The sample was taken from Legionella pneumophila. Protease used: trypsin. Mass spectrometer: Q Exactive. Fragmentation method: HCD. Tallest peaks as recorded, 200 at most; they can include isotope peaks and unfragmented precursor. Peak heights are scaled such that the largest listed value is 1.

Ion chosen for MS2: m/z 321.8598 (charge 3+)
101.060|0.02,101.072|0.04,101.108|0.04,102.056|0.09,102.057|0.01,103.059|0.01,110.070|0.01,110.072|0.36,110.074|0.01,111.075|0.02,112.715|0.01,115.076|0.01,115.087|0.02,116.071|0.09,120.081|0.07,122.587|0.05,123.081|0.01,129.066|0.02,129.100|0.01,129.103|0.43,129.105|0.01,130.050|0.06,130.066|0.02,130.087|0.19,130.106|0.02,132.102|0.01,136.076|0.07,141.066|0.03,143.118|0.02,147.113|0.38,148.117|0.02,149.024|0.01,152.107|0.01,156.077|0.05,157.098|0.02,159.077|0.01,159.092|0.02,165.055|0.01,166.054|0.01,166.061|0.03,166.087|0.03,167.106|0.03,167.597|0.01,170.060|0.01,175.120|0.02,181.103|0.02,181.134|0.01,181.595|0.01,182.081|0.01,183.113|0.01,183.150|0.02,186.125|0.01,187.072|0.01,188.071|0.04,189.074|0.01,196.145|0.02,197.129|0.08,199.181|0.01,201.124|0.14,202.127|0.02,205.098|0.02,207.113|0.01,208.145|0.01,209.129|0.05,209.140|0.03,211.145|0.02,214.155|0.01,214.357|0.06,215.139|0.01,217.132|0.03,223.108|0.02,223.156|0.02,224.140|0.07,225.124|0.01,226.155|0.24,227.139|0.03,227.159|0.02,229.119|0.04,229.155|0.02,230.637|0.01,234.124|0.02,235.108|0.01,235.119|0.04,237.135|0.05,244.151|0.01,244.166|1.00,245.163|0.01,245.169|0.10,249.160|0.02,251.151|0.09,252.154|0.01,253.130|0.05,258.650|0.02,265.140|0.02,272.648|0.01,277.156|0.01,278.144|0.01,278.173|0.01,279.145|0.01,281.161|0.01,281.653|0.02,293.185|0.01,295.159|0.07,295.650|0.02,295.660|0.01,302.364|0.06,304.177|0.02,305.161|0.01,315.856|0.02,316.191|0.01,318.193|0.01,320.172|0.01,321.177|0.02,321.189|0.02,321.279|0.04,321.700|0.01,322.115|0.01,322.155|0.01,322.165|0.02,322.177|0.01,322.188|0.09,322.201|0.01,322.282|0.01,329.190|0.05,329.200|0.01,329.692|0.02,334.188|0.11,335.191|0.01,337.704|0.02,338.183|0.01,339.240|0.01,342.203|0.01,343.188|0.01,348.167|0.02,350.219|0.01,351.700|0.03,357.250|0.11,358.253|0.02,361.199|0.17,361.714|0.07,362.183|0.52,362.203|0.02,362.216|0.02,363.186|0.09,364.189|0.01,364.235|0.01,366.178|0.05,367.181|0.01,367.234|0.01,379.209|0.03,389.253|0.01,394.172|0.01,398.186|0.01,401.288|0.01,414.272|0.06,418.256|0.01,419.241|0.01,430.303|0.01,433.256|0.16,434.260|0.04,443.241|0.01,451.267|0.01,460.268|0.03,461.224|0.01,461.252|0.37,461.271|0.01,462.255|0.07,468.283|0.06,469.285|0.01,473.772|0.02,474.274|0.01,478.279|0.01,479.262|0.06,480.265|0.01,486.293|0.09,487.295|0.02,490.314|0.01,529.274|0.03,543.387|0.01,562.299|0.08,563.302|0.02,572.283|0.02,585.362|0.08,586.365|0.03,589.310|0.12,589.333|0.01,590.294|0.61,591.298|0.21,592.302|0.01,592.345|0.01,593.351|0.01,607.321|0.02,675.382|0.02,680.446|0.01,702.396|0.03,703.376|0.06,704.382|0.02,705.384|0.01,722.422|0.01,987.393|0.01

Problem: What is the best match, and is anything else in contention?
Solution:
  QLHVELPK - 99%

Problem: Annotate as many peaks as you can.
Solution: 101.072 [a1], 101.108 [K immonium], 102.056 [E immonium], 103.059 [E immonium+i], 110.072 [H immonium], 111.075 [H immonium+i], 122.587 [y2^2], 129.103 [y1-H2O], 130.087 [y1-NH3], 147.113 [y1], 148.117 [y1+i], 181.103 [b3-H2O^2], 181.595 [b3-NH3^2], 183.150 [int. LP-CO], 201.124 [int. VE-CO], 202.127 [int. VE-CO+i], 209.140 [int. HV-CO], 211.145 [int. LP], 214.155 [a2], 223.156 [int. LH-CO], 224.140 [b2-H2O], 225.124 [b2-NH3], 226.155 [y2-H2O], 227.139 [y2-NH3], 227.159 [y2-H2O+i], 229.119 [int. VE], 230.637 [b4-H2O^2], 237.135 [int. HV], 244.166 [y2], 245.169 [y2+i], 251.151 [int. LH], 252.154 [int. LH+i], 293.185 [y5^2], 295.159 [b5-H2O^2], 295.650 [b5-NH3^2], 295.660 [b5-H2O^2+i], 315.856 [precursor-H2O^3], 316.191 [precursor-H2O^3+i], 339.240 [y3-H2O], 342.203 [int. VEL], 348.167 [int. HVE-H2O], 350.219 [int. LHV], 351.700 [b6-H2O^2], 357.250 [y3], 358.253 [y3+i], 361.199 [b3-H2O], 361.714 [y6^2], 362.183 [b3-NH3], 362.203 [b3-H2O+i], 362.216 [y6^2+i], 363.186 [b3-NH3+i], 364.189 [b3-NH3+2i], 366.178 [int. HVE], 367.181 [int. HVE+i], 379.209 [b3], 418.256 [y7^2], 460.268 [b4-H2O], 461.252 [b4-NH3], 461.271 [b4-H2O+i], 462.255 [b4-NH3+i], 468.283 [y4-H2O], 469.285 [y4-H2O+i], 478.279 [b4], 479.262 [int. LHVE], 480.265 [int. LHVE+i], 486.293 [y4], 487.295 [y4+i], 585.362 [y5], 586.365 [y5+i], 589.310 [b5-H2O], 590.294 [b5-NH3], 591.298 [b5-NH3+i], 592.302 [b5-NH3+2i], 607.321 [b5], 702.396 [b6-H2O], 703.376 [b6-NH3], 704.382 [b6-NH3+i], 705.384 [b6-NH3+2i], 722.422 [y6]

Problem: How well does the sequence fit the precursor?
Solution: Compared with the calculated m/z (321.8589), the error amounts to +2.7 ppm.

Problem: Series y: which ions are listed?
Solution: y1, y2, y3, y4, y5, y6 and y7.